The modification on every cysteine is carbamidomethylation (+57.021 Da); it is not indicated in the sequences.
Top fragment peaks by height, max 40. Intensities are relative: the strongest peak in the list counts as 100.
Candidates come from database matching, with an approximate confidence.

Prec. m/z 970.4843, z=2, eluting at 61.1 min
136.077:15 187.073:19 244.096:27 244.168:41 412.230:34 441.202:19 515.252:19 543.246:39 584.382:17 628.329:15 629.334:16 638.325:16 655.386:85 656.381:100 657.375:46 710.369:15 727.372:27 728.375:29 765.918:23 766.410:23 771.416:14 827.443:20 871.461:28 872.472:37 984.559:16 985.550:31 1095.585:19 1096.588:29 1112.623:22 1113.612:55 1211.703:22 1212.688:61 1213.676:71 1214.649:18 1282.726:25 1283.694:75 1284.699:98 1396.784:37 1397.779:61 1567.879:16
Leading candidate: MDYPVEDAFCKPQLVK
Confidence: 50%
Identified fragments:
m/z 136.08: Y immonium
m/z 584.38: y5
m/z 765.92: y13²⁺

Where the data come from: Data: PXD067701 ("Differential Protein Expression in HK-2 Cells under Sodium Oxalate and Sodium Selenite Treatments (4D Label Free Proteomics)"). Material from Homo sapiens was analysed. Recorded for this sample: strain: HK-2; material: cells. Proteolytic enzyme: trypsin. MS2 spectra: HCD, acquired on Q Exactive.